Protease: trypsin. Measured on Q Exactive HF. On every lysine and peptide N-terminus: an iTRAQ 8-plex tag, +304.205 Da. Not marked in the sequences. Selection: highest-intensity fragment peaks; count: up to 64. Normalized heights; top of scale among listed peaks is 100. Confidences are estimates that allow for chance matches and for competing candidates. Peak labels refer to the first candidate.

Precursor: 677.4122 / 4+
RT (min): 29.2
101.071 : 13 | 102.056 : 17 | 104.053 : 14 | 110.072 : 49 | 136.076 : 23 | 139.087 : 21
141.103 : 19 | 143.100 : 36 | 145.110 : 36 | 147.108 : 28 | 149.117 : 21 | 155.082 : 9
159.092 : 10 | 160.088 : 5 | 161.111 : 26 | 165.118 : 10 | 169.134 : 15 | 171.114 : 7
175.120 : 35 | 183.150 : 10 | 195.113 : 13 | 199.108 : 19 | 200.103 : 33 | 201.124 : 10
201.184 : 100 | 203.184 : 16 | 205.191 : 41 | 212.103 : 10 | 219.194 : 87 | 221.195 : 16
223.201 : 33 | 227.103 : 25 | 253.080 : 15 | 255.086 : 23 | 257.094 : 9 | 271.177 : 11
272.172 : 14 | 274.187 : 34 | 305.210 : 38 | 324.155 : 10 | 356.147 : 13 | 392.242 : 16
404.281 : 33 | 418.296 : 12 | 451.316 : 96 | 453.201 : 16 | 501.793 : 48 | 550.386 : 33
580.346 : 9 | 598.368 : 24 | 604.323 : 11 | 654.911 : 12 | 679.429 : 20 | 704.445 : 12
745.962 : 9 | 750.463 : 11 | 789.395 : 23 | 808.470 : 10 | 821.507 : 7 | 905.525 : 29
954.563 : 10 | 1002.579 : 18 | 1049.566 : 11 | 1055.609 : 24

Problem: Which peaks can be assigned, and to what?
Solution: 102.056 is imm E, 104.053 is imm M, 305.210 is intact tag, 324.155 is int. PPE, 356.147 is int. PEE, 404.281 is b1, 451.316 is y1, 453.201 is int. PPEE, 501.793 is y6++, 550.386 is y2, 598.368 is b5++, 654.911 is b6++, 679.429 is y3, 704.445 is b7++, 745.962 is b8-H2O++, 808.470 is y4, 905.525 is y5, 1002.579 is y6

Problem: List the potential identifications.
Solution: VLMKDIVTPVPPEEVK
Probability correct: 99%

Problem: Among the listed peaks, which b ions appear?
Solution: b1, b5, b6 and b7.

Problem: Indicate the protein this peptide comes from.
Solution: Calcium dependent secretion activator (A0A3Q1GJW7), residues 784 to 799; it is shared, with other genes numbering 4.